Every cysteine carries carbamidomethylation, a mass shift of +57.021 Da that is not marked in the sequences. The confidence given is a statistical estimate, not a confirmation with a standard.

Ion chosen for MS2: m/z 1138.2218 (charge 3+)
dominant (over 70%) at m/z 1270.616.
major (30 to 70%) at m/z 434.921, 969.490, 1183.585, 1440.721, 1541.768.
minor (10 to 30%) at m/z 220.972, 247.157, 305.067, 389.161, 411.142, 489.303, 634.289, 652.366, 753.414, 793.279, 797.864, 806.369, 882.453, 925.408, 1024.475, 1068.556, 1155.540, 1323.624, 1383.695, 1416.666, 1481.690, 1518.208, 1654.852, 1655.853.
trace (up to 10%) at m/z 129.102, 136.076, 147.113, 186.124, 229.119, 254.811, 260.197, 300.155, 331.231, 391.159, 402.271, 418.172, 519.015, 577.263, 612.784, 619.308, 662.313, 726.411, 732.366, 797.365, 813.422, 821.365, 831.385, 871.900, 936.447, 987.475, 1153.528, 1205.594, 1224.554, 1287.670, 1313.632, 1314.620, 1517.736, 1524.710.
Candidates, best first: {"GKAETM[+15.9949]AGYVEAVSNSFITGISDVSETYSAAIK": "99%"}
Mods: oxidation on M6
Mass error: +1.3 ppm
Matched intensity: 69%
Bonds covered: 25 of 32
Fragment ions:
147.113,y1
260.197,y2
331.231,y3
402.271,y4
489.303,y5
652.366,y6
753.414,y7
882.453,y8
969.490,y9
1068.556,y10
1183.585,y11
1270.616,y12
1383.695,y13
1440.721,y14
1541.768,y15
1654.852,y16
186.124,b2
634.289,b6
925.408,b9
1024.475,b10
1153.528,b11
577.263,b11(2+)
1224.554,b12
612.784,b12(2+)
1323.624,b13
662.313,b13(2+)
1524.710,b15
806.369,b16(2+)
936.447,b18(2+)
129.102,y1-18
797.365,b16-18(2+)
229.119,internal VE
300.155,internal VEA
389.161,internal SDVS
136.076,imm(Y)
797.864,b16-18(2+) M+1
1655.853,y16 M+1

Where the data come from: The sample was taken from Arabidopsis thaliana. Recorded for this sample: material: aerial parts; treatment: wind 4 m/s for 5 min; genotype: MKK1-TurboID transgenic. Acquisition was done on Orbitrap Fusion Lumos.